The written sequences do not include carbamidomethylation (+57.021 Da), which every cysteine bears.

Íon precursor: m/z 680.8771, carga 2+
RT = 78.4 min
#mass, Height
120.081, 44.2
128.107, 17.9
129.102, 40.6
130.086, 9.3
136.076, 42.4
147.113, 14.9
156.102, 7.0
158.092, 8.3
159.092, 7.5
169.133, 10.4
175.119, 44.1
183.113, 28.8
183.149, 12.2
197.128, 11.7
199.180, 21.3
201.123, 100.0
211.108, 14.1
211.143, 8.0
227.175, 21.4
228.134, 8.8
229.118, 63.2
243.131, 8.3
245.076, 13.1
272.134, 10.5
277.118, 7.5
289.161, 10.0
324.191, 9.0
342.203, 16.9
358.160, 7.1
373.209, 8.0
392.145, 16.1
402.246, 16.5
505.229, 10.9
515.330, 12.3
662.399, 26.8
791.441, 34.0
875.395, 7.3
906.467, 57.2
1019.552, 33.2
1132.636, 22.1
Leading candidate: EVLLDEFILNR
Certainty: confident, 99%
Modified residues: none
Chemical formula: C62H101N15O19
Monoisotopic mass: 1359.7398 Da
Error: -0.1 ppm
Share of listed intensity explained: 73%
Protein match: ABC transporter, ATP-binding/permease protein (TDE_2559, Q73K06)
Protein positions: 466-476
Stretches of unproven order: E1-V2
Fragment matches:
| m/z | ion |
|---|---|
| 120.081 | imm. F |
| 158.092 | y1-NH3 |
| 175.119 | y1 |
| 199.180 | int(LL-CO) |
| 201.123 | a2 |
| 211.108 | b2-H2O |
| 227.175 | int(LL) |
| 228.134 | int(LN) |
| 229.118 | b2 |
| 245.076 | int(DE) |
| 272.134 | y2-NH3 |
| 277.118 | int(EF) |
| 289.161 | y2 |
| 324.191 | b3-H2O |
| 342.203 | b3 |
| 358.160 | int(LDE) |
| 392.145 | int(DEF) |
| 402.246 | y3 |
| 505.229 | int(LDEF) |
| 515.330 | y4 |
| 662.399 | y5 |
| 791.441 | y6 |
| 906.467 | y7 |
| 1019.552 | y8 |
| 1132.636 | y9 |

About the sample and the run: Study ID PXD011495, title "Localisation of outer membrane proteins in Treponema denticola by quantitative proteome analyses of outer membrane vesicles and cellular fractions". Species of origin: Treponema denticola ATCC 35405. Conditions of this sample: strain: ATCC 35405. Proteolysis: trypsin. The instrument in this experiment was Q Exactive.